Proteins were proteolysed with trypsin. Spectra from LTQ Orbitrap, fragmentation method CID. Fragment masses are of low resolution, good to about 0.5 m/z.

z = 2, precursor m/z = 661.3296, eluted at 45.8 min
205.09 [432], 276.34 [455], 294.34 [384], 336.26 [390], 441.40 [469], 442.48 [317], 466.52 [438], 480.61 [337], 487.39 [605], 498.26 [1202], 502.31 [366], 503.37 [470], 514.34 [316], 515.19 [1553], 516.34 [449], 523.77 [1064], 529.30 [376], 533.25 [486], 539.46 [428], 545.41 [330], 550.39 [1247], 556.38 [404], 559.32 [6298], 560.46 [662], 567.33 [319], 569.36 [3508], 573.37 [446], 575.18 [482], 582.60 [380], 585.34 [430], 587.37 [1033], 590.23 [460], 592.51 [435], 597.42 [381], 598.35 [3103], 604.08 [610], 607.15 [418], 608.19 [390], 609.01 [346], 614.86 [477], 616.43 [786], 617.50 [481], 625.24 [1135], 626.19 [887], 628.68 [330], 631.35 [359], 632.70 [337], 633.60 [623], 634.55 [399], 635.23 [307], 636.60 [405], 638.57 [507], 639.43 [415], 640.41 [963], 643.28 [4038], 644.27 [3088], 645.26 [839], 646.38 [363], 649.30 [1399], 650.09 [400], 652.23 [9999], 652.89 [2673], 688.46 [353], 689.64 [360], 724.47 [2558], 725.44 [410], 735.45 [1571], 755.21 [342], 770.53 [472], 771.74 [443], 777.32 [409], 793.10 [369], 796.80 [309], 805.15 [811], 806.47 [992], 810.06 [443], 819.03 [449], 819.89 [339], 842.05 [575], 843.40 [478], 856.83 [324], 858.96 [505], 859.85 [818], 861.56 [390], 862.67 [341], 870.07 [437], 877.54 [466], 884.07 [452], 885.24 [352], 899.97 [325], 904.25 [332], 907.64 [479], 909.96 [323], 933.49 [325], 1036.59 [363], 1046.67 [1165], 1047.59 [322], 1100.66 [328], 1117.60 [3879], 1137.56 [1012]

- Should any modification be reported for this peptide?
  Modifications to report: none.

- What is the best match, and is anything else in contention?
  AITETAHPPQAW
Confidence in the match: secure

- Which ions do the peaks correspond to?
  p-H2O²⁺ at 652.23; b11²⁺ or a6 at 559.32; b11 at 1117.60; y10²⁺ or b6-H2O at 569.36; y5 at 598.35; b7 at 724.47; y6 at 735.45; b5-H2O at 498.26; b10 at 1046.67; b10²⁺ at 523.77; b6 at 587.37; y10 at 1137.56; y7 at 806.47; y2 at 276.34; b5 at 516.34; y1 at 205.09; b7+i at 725.44; y9 at 1036.59; b11-NH3 at 1100.66; b10+i at 1047.59

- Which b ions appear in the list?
  b5, b6, b7, b10 and b11.